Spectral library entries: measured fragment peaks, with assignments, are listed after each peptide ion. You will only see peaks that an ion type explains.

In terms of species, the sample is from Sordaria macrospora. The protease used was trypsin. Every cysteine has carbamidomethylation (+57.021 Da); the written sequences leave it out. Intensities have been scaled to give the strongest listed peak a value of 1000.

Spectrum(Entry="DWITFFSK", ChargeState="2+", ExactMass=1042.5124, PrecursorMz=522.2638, mass_to_charge=[84.081,86.097,88.040,120.081,129.102,130.086,147.112,216.134,221.128,231.114,234.144,235.106,249.123,267.150,274.118,284.102,295.142,302.113,344.195,362.204,381.212,382.175,396.194,483.223,509.272,528.281,611.318,629.330,724.395,742.413], I=[38,283,44,157,111,45,100,40,73,10,295,32,115,51,1000,298,30,558,204,46,305,19,53,17,12,191,36,527,60,520], ann=["imm(K-NH3)","imm(L/I)","a1","imm(F)","y1-H2O","y1-NH3","y1","y2-H2O","TF-CO internal","TF-H2O internal","y2","FS internal","TF internal","FF-CO internal","a2","b2-H2O","FF internal","b2","ITF-H2O internal","ITF internal","y3","FFS internal","TFF internal","TFFS internal","ITFF internal","y4","y5-H2O","y5","y6-H2O","y6"])
Probability correct: 0.99

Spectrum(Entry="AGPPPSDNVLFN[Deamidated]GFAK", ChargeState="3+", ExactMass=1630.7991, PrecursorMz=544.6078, mass_to_charge=[129.066,129.102,130.087,147.113,155.081,200.139,201.123,218.149,226.119,233.164,261.160,263.104,282.145,320.124,323.171,365.218,379.199,391.161,397.172,414.159,422.240,433.208,467.190,494.226,511.215,513.231,537.264,604.268,608.265,610.281,622.276,684.335,718.312,719.306,736.323,797.417,818.368,835.394,896.488], I=[52,150,59,128,20,47,22,174,100,84,18,24,19,188,160,48,48,67,47,67,341,19,25,191,35,18,349,28,192,67,60,1000,58,207,246,647,129,191,23], ann=["b2","y1-H2O","y1-NH3","y1","GP internal","y2-H2O","y2-NH3","y2","b3","LF-CO internal","LF internal","FN[Deamidated] internal","PPS internal","FN[Deamidated]G internal","b4","y3","PPPS internal","N[Deamidated]GFA internal","PPSD internal","PSDN internal","y4","LFN[Deamidated]G internal","FN[Deamidated]GF internal","PPPSD internal","PPSDN internal","PSDNV internal","y5","b7-H2O","PPPSDN internal","PPSDNV internal","b7","y6","b8-H2O","b8-NH3","b8","y7","b9-NH3","b9","y8"])
Probability correct: 0.99

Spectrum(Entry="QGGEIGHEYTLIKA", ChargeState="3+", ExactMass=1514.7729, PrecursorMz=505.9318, mass_to_charge=[136.076,167.093,168.077,169.061,187.071,195.087,197.128,201.123,215.139,218.149,242.186,244.092,324.128,331.232,354.138,355.125,395.678,437.214,444.316,477.205,487.766,499.926,516.283,524.246,545.361,572.820,628.333,662.292,708.427,790.342,837.467,954.394,1054.444,1167.532,1168.517], I=[149,76,56,310,687,233,99,210,70,1000,198,96,154,212,122,317,182,61,104,141,46,84,209,222,106,115,42,56,152,43,247,48,584,193,71], ann=["imm(Y)","GH-CO internal","b2-H2O","b2-NH3","GE internal","GH internal","TL-H2O internal","y2-NH3","TL internal","y2","IK internal","GGE internal","GHE internal","y3","b4-H2O","b4-NH3","b8-H2O++","EIGH internal","y4","b9-H2O++","y8++","precursor-H2O+++","y9++","b6-H2O","y5","y10++","y11-H2O++","b7-NH3","y6","b8-H2O","y7","b9-NH3","b10-H2O","b11-H2O","b11-NH3"])
Probability correct: 0.99

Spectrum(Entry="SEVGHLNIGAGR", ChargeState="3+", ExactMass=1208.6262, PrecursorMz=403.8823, mass_to_charge=[84.044,86.097,87.056,102.055,110.072,158.093,167.093,175.119,189.087,195.088,215.114,217.082,223.154,228.134,232.140,251.150,294.156,303.177,308.172,343.172,360.198,407.238,419.237,422.214,439.237,447.750,473.282,497.284,552.797,570.297,587.325,683.387,700.410,737.352,837.461,894.481], I=[56,737,50,70,492,82,97,212,1000,326,46,652,80,32,103,112,418,145,121,51,911,90,375,61,54,262,274,258,68,92,997,34,990,99,38,85], ann=["imm(E-H2O)","imm(L/I)","imm(N)","imm(E)","imm(H)","y1-NH3","GH-CO internal","y1","a2","GH internal","y2-NH3","b2","HL-CO internal","LN internal","y2","HL internal","VGH internal","y3","GHL internal","y4-NH3","y4","VGHL internal","y8++","GHLN internal","y9-NH3++","y9++","y5","y10++","y11-H2O++","y6-NH3","y6","y7-NH3","y7","b7","y8","y9"])
Probability correct: 0.99

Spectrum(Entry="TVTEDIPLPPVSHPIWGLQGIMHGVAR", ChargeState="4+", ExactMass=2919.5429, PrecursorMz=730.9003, mass_to_charge=[203.102,211.144,231.097,302.170,346.124,402.245,431.210,459.204,518.268,528.229,539.304,546.242,641.315,652.354,670.343,840.445,968.508,1138.612,1324.681,1534.835,1955.044,2052.092,2262.229], I=[13,40,33,12,150,18,28,12,25,22,31,32,18,10,57,57,31,29,20,93,96,1000,74], ann=["TE-CO internal","IP internal","TE internal","b3","TED internal","y4","b4","TEDI internal","PPVSH internal","b5-H2O","y5","b5","b6-H2O","y18+++","y6","y8","y9","y11","y12","y14","y18","y19","y21"])
Probability correct: 0.90